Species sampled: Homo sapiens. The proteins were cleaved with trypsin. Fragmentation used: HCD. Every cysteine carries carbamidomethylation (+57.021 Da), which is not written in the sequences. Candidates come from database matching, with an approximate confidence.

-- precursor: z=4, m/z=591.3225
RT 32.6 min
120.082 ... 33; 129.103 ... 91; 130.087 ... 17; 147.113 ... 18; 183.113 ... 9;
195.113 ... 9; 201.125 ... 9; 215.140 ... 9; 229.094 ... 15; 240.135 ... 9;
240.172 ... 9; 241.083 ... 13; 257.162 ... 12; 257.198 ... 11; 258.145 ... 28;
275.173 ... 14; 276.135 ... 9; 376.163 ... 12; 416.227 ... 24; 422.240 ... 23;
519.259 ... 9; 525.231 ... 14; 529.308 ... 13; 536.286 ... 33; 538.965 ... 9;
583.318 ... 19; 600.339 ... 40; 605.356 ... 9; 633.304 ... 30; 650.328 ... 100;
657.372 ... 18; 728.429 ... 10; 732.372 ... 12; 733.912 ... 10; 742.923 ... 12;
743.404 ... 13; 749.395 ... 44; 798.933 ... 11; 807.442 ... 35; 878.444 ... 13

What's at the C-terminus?
Lysine [K].

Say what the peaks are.
120.08 imm F
129.10 b2^2
130.09 y1-NH3
147.11 y1
229.09 internal-NN
240.17 b2-NH3
257.16 y2-H2O
257.20 b2
258.15 y2-NH3
275.17 y2
276.14 internal-FQ
376.16 internal-NNF
422.24 y3
519.26 y4-NH3
536.29 y4
583.32 b5-NH3
600.34 b5
633.30 y5-NH3
650.33 y5
728.43 b6
732.37 y6-NH3
733.91 b12-H2O^2
742.92 b12^2
749.40 y6
798.93 b13-NH3^2
807.44 b13^2
878.44 y7

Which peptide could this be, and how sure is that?
KKVEDKKKELEEEVNNFQK
P(correct): 0.99

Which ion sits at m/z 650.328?
It is y5 at m/z 650.328: the last 5 residues (NNFQK), charge 1+.

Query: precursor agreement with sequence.
The deviation from the calculated m/z of 591.3208 is +2.9 ppm.

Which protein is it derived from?
Septin-11 (SEPTIN11, Q9NVA2), residues 379 to 397.